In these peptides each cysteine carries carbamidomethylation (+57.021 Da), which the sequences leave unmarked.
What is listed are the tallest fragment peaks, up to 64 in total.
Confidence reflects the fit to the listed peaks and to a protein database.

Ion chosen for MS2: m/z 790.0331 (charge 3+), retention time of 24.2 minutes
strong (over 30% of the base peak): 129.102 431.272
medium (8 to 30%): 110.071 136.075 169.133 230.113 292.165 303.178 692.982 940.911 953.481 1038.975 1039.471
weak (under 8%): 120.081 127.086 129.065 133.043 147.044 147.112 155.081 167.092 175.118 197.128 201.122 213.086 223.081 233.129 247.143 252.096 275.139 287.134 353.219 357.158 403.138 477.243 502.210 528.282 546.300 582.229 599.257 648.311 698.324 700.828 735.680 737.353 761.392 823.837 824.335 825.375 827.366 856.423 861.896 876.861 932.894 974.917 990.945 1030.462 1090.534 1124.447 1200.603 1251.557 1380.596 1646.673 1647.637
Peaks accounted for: y1 +K (147.11); y3 +QR (431.27); y4 +N[Deamidated] (546.30); y6 +YF (856.42); y7 +P (953.48); y7²⁺ (477.24); y8 +H (1090.53); y14²⁺ (940.91); y16²⁺ +PV (1038.98); y16³⁺ (692.98); y17³⁺ +K (735.68); b2 +YK (292.17); b5 +PVC (648.31); y1-H2O (129.10); y16-NH3²⁺ (1030.46); b2-NH3 (275.14); int. PVC (357.16); int. CNQ (403.14); int. VCNQ (502.21); int. PVCNQ (599.26); int. PVCNQV (698.32); imm. H (110.07); imm. F (120.08); imm. C(cam) (133.04); imm. Y (136.08); y16²⁺+i (1039.47)
Match: YKPVCNQVECHPYFN[Deamidated]QRK - probable, 95%
Modifications: deamidation on N15
Formula: C104H154N30O30S2
Error: -4.8 ppm
Bonds covered: 10 of 17
Order not shown by the fragments: P3-V4, N6-C10, Y13-F14, Q16-R17

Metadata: The sample was taken from Homo sapiens. Sample details: run type: fraction series; strain: MHCC97H; material: cells; health: hepatocellular carcinoma; method: Q Exactive, data-dependent LC-MS/MS. Fragmentation = HCD.